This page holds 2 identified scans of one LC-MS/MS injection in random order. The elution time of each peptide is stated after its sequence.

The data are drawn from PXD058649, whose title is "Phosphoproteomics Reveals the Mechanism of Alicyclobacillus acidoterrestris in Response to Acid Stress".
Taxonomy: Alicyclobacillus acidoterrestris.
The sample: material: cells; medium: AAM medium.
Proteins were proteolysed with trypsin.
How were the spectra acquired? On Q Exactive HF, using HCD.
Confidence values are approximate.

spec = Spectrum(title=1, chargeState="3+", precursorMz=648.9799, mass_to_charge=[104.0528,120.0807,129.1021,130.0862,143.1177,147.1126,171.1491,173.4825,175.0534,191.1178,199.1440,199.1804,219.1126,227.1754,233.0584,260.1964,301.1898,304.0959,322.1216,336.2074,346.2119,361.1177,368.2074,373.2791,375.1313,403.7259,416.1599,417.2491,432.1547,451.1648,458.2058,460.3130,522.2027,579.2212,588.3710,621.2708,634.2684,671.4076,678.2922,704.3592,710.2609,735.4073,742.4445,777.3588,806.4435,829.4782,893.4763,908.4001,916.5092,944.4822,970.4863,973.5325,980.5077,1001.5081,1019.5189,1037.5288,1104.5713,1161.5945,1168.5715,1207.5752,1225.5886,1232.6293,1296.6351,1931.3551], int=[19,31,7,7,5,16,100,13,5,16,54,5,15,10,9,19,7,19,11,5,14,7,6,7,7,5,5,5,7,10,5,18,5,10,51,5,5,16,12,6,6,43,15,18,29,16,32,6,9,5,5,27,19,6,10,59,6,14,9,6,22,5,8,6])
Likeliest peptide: VVFACEAGMGSSAM[+15.9949]GASILK - 99%
Explained peaks: 104.0528 Imm-M, 120.0807 Imm-F, 129.1021 y_1-H2O, 130.0862 y_1-NH3, 147.1126 y_1, 171.1491 a_2, 175.0534 internal-AC, 191.1178 internal-FA-CO, 199.1440 b_2, 199.1804 internal-IL-CO, 219.1126 internal-FA, 227.1754 internal-IL, 233.0584 internal-CE, 260.1964 y_2, 304.0959 internal-ACE, 322.1216 internal-FAC, 336.2074 y_7-CH4SO²⁺, 346.2119 b_3, 361.1177 internal-CEAG, 368.2074 y_7²⁺, 373.2791 y_3, 375.1313 internal-ACEA, 403.7259 y_8²⁺, 417.2491 b_4, 451.1648 internal-FACE, 460.3130 y_4, 588.3710 y_6, 671.4076 y_7-CH4SO, 735.4073 y_7, 742.4445 y_8-CH4SO, 777.3588 b_8, 806.4435 y_8, 829.4782 y_9-CH4SO, 893.4763 y_9, 908.4001 b_9, 916.5092 y_10-CH4SO, 973.5325 y_11-CH4SO, 980.5077 y_10, 1019.5189 y_11-H2O, 1037.5288 y_11, 1104.5713 y_12-CH4SO, 1161.5945 y_13-CH4SO, 1168.5715 y_12, 1207.5752 y_13-H2O, 1225.5886 y_13, 1232.6293 y_14-CH4SO, 1296.6351 y_14
RT: 46.3 min

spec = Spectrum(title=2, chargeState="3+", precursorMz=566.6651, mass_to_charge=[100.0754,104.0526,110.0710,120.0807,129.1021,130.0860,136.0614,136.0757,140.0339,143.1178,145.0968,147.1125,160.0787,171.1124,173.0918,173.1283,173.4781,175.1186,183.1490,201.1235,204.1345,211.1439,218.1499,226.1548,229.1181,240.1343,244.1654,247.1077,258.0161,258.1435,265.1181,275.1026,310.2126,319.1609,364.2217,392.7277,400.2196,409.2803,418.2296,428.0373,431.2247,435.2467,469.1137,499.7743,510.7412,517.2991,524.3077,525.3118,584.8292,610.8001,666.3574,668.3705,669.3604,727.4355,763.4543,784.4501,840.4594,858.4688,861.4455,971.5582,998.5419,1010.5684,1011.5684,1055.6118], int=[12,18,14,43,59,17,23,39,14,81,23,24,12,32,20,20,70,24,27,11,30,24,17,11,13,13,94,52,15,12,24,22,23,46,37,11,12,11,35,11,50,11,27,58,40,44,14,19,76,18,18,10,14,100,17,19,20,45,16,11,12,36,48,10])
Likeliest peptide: ATGLTKASQLPIVVN[+0.9840]GK - 99%
Explained peaks: 129.1021 y_1-H2O, 130.0860 y_1-NH3, 145.0968 a_2, 147.1125 y_1, 173.0918 b_2, 204.1345 y_2, 310.2126 internal-PIV, 319.1609 y_3, 364.2217 y_7²⁺, 400.2196 y_4-H2O, 409.2803 internal-PIVV, 418.2296 y_4, 517.2991 y_5, 524.3077 internal-PIVVN[+0.9840], 727.4355 y_7, 763.4543 y_15²⁺, 840.4594 b_9-H2O, 858.4688 b_9, 971.5582 b_10, 1055.6118 y_10
RT: 36.0 min